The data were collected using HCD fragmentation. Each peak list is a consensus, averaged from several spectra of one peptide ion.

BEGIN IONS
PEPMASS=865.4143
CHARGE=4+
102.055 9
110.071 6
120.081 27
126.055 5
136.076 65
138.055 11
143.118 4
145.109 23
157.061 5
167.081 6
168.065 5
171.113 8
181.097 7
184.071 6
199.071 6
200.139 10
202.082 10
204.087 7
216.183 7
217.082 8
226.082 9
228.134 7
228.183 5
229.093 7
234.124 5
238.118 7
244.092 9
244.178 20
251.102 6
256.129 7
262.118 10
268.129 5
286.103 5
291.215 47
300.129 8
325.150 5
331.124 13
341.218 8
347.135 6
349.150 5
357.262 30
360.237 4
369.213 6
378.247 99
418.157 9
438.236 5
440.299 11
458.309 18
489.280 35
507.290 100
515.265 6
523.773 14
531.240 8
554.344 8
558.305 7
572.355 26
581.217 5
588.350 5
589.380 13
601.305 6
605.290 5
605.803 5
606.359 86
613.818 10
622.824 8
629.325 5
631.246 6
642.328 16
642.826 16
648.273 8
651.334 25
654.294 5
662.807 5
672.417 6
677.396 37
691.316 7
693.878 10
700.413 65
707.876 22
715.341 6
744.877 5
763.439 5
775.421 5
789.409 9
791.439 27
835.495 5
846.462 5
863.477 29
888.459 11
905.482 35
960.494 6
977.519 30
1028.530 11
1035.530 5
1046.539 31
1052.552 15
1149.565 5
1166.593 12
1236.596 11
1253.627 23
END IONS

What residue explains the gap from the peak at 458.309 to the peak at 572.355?
Difference 114.046, in line with asparagine (N) (residue mass 114.043).

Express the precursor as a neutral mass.
3457.628 Da, found by subtracting 1.00728 from the m/z and multiplying the difference by 4.

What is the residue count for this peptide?
Residue count: 28.

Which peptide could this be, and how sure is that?
(itraq4)-VITNQYNS(ph)PTGLYSSENISNFNNAVESK(itraq4) - 0.99

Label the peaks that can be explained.
y1 291.215
y2 378.247
y3 507.290
y4 606.359
y5 677.396
y6 791.439
y7 905.482
y8 1052.552
y9 1166.593
y10 1253.627
b1 244.178
b2 357.262
b3 458.309
b4 572.355
b5 700.413
b6 863.477
b7 977.519
y2-H2O 360.237
y3-H2O 489.280
y4-H2O 588.350
y7-NH3 888.459
y8-NH3 1035.530
y9-NH3 1149.565
y10-NH3 1236.596
b3-H2O 440.299
b4-H2O 554.344
b7-NH3 960.494
b8-H3PO4 1046.539
a1 216.183
a5 672.417
internal GL-CO 143.118
internal GL 171.113
internal SN-H2O 184.071
internal SE-H2O 199.071
internal NI-CO 200.139
internal SN 202.082
internal SE 217.082
internal EN-H2O 226.082
internal NI 228.134
internal NN 229.093
internal NF-CO 234.124
internal PTG-H2O 238.118
internal EN 244.092
internal YS 251.102
internal PTG 256.129
internal NF 262.118
internal NNA 300.129
internal SEN 331.124
internal SNF 349.150
internal PTGL 369.213
internal SSEN 418.157
E immonium 102.055
F immonium 120.081
Y immonium 136.076
tag ion 145.109